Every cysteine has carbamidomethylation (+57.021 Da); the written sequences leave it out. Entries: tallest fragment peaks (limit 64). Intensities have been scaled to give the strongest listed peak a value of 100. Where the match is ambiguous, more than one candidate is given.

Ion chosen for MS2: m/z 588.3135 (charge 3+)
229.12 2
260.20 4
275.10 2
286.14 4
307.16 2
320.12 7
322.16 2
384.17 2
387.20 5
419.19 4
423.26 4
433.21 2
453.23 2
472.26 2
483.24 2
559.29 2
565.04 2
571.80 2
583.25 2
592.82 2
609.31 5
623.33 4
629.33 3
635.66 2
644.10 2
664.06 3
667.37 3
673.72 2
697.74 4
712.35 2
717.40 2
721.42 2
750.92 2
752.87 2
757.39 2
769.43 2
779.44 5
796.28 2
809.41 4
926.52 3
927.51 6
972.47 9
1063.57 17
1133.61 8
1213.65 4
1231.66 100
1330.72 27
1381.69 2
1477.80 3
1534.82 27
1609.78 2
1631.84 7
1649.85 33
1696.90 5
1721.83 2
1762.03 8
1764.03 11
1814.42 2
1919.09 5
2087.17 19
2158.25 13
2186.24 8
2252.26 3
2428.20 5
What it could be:
  LDGFVPAHFIGWYLK	99%
Formula: C89H123N19O19; Calculated mass: 1761.9243 Da; Error: -3.2 ppm; Matched intensity: 59%; Source protein: Phosphatidylserine synthase 2 (Ptdss2, Q9Z1X2); Measured neutral mass: 1761.919 Da
Peaks accounted for:
- b2, 229.12
- y2, 260.20
- b3, 286.14
- int DGF, 320.12
- int DGFV, 419.19
- y3, 423.26
- b4, 433.21
- y9-NH3++, 559.29
- int PAHFIG, 623.33
- b6, 629.33
- y6, 779.44
- y7, 926.52
- y8, 1063.57
- y10, 1231.66
- y11, 1330.72
- y12, 1477.80
- y13, 1534.82
- y14-H2O, 1631.84
- y14, 1649.85

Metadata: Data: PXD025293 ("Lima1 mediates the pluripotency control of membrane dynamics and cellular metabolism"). The specimen is from Mus musculus. Digestion was done with trypsin. The instrument used was timsTOF Pro. Processing: isotope clusters collapsed and converted to charge 1; other peaks left as measured.